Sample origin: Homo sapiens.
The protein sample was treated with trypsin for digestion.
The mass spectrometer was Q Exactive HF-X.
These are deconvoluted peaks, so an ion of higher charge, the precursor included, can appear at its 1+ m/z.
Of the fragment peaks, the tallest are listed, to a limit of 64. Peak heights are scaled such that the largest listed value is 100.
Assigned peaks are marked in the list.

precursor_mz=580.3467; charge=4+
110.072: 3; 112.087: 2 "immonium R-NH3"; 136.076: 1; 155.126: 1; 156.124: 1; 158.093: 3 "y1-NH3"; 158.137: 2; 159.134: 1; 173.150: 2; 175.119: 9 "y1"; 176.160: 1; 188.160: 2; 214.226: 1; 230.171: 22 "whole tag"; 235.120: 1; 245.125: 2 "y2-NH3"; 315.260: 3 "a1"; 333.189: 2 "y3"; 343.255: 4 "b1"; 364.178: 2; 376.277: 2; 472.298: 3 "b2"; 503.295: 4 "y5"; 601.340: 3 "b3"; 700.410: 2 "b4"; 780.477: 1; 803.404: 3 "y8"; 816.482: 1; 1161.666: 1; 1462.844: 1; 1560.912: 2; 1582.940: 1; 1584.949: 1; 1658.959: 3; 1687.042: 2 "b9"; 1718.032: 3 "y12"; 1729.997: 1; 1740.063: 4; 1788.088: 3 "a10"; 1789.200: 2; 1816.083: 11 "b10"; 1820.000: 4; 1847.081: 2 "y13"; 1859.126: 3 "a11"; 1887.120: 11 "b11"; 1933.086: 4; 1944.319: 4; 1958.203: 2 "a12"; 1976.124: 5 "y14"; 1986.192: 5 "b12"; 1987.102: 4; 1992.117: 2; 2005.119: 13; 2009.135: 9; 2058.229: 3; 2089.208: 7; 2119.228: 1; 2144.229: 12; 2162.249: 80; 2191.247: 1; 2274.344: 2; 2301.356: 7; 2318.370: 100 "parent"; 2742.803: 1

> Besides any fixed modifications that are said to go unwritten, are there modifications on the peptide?
Yes. To be listed: a TMT 6/10/11-plex tag on the N-terminus, a TMT 6/10/11-plex tag on K6 and a TMT 6/10/11-plex tag on K7.

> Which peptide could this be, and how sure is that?
  (tmt)-IEEVTK(tmt)K(tmt)GNEAVASR - 99%